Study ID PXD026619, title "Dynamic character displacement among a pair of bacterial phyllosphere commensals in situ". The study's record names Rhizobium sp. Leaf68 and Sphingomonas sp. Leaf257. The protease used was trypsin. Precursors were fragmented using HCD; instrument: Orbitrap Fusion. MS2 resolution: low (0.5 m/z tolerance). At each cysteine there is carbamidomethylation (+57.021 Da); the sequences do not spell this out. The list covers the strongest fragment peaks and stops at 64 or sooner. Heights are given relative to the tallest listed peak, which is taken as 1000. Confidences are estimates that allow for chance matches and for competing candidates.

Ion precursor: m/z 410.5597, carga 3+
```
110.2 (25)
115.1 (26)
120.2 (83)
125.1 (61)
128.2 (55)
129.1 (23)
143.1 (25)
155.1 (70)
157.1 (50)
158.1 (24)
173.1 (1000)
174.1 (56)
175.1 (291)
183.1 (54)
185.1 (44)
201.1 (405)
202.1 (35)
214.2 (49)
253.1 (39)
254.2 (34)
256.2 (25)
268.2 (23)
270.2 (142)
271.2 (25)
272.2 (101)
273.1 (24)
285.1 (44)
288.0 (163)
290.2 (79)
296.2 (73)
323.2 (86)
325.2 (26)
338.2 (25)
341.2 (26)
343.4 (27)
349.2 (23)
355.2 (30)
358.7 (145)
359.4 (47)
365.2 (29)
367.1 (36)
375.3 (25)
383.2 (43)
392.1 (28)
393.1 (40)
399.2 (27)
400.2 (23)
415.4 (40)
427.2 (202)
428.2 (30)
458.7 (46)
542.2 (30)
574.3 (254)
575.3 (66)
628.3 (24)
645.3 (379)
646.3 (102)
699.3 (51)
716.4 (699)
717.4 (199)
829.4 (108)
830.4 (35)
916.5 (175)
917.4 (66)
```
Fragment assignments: 110.2 [Imm-H], 120.2 [Imm-F], 157.1 [y1-H2O], 173.1 [a2], 175.1 [y1], 183.1 [b2-H2O], 201.1 [b2], 272.2 [y2-H2O], 288.0 [y4^2], 290.2 [y2], 296.2 [b3-H2O], 323.2 [y5^2], 358.7 [y6^2], 383.2 [b4-H2O], 415.4 [y7^2], 427.2 [y3], 428.2 [y3 isotope], 574.3 [y4], 575.3 [y4 isotope], 645.3 [y5], 646.3 [y5 isotope], 716.4 [y6], 717.4 [y6 isotope], 829.4 [y7], 830.4 [y7 isotope], 916.5 [y8], 917.4 [y8 isotope]
ID: LSLSIAAFHDR - secure, 99%
Formula: C55H88N16O16
Monoisotopic mass: 1228.6564 Da
Share of listed intensity explained: 78%
Backbone bonds with an ion: 9 of 10
Order taken from the database: L1-S2